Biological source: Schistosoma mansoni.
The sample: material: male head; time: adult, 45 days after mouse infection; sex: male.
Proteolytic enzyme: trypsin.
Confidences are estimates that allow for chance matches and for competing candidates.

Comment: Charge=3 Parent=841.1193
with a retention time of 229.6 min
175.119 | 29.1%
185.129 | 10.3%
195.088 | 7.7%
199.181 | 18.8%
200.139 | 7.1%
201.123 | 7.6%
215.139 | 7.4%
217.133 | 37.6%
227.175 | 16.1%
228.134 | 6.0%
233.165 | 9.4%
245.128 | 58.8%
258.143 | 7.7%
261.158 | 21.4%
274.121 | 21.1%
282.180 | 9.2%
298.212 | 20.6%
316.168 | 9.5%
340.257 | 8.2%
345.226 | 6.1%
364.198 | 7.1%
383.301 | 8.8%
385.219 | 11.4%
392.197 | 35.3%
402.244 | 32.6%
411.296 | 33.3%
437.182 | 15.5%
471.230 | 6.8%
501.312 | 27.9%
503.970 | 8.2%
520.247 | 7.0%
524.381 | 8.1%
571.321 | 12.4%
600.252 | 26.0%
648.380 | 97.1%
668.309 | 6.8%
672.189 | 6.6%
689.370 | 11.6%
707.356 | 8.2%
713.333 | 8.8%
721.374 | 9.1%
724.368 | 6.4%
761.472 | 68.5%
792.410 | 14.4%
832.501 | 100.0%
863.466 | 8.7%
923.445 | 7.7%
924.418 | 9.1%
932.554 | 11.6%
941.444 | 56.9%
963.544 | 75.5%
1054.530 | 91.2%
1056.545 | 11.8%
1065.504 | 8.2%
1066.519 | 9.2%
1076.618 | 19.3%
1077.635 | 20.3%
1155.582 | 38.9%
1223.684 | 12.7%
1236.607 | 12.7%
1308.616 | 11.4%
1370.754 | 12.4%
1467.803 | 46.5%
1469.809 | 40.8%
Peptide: GHQNYLEVLPFFLMALFVGGLR [confident]
Mods: none; Chemical formula: C121H181N29O28S; Calculated mass: 2520.3352 Da; Explained intensity: 69%; Source protein: Glutathione S-transferase 3, mitochondrial (A0A5K4FCX1); Species: Schistosoma mansoni
Identified fragments:
175.119 | 29.1% [y1]
185.129 | 10.3% [internal AL]
195.088 | 7.7% [b2]
199.181 | 18.8% [none]
200.139 | 7.1% [none]
201.123 | 7.6% [none]
215.139 | 7.4% [none]
217.133 | 37.6% [internal PF-CO]
227.175 | 16.1% [none]
228.134 | 6.0% [internal GGL]
233.165 | 9.4% [internal FL-CO]
245.128 | 58.8% [internal PF]
258.143 | 7.7% [none]
261.158 | 21.4% [internal FL]
274.121 | 21.1% [none]
282.180 | 9.2% [none]
298.212 | 20.6% [none]
316.168 | 9.5% [internal LMA]
340.257 | 8.2% [none]
345.226 | 6.1% [y3]
364.198 | 7.1% [none]
383.301 | 8.8% [none]
385.219 | 11.4% [y4-NH3]
392.197 | 35.3% [internal PFF]
402.244 | 32.6% [y4]
411.296 | 33.3% [none]
437.182 | 15.5% [b4]
471.230 | 6.8% [b8 2+]
501.312 | 27.9% [y5]
503.970 | 8.2% [none]
520.247 | 7.0% [none]
524.381 | 8.1% [none]
571.321 | 12.4% [none]
600.252 | 26.0% [b5]
648.380 | 97.1% [y6]
668.309 | 6.8% [none]
672.189 | 6.6% [none]
689.370 | 11.6% [none]
707.356 | 8.2% [internal PFFLMA]
713.333 | 8.8% [b6]
721.374 | 9.1% [none]
724.368 | 6.4% [none]
761.472 | 68.5% [y7]
792.410 | 14.4% [none]
832.501 | 100.0% [y8]
863.466 | 8.7% [none]
923.445 | 7.7% [b8-H2O]
924.418 | 9.1% [b8-NH3]
932.554 | 11.6% [none]
941.444 | 56.9% [b8]
963.544 | 75.5% [y9]
1054.530 | 91.2% [b9]
1056.545 | 11.8% [none]
1065.504 | 8.2% [none]
1066.519 | 9.2% [none]
1076.618 | 19.3% [y10]
1077.635 | 20.3% [none]
1155.582 | 38.9% [none]
1223.684 | 12.7% [y11]
1236.607 | 12.7% [none]
1308.616 | 11.4% [none]
1370.754 | 12.4% [y12]
1467.803 | 46.5% [y13]
1469.809 | 40.8% [none]